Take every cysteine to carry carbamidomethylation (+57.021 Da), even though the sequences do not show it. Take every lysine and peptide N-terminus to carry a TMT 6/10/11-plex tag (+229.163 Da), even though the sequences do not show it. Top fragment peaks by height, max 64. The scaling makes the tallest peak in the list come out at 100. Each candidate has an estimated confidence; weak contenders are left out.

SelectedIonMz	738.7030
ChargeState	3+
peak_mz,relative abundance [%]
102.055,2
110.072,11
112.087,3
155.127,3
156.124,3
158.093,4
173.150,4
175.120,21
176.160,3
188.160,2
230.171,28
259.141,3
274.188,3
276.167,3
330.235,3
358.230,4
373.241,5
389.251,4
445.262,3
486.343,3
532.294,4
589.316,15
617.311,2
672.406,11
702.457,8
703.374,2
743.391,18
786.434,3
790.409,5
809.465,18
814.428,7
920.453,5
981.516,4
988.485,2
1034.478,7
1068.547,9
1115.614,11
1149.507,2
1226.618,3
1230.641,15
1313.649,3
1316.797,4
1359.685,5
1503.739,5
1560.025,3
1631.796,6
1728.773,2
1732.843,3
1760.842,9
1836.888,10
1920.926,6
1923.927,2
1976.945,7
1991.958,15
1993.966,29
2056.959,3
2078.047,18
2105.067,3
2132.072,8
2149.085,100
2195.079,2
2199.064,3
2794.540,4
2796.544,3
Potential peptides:
1. QSSGPGASSGTSGDHGELVVR | 99%
Formula: C87[13C]4H149N28[15N]O35; Monoisotopic mass: 2213.0875 Da; Bonds covered: 15 of 20; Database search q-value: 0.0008; Species: Homo sapiens
Peaks accounted for: 175.120 y1+; 274.188 y2+; 486.343 y4+; 672.406 y6+; 809.465 y7+; 981.516 y9+; 1068.547 y10+; 1226.618 y12+; 1313.649 y13+; 358.230 b1+; 445.262 b2+; 532.294 b3+; 589.316 b4+; 743.391 b6+; 814.428 b7+; 988.485 b9+; 1728.773 b17+; 158.093 y1-NH3+; 330.235 a1+; 786.434 a7+; 102.055 Imm-E; 110.072 Imm-H; 112.087 Imm-R-NH3; 230.171 whole tag

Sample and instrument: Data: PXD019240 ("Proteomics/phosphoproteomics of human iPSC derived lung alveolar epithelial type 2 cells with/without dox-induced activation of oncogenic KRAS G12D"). organism=Homo sapiens. The sample: strain: iPSC line with NKX2-1 GFP and SFTPC tdTomato reporters; material: iPSC-derived alveolar epithelial type 2 cells; genotype: doxycycline-inducible KRAS G12D in AAVS1; extract: whole proteome; tmt mix: doxycycline vs vehicle. Proteins were subjected to digestion with trypsin. The instrument in this experiment was Q Exactive HF-X. Where isotope peaks gave a fragment's charge, it was converted to its singly charged m/z.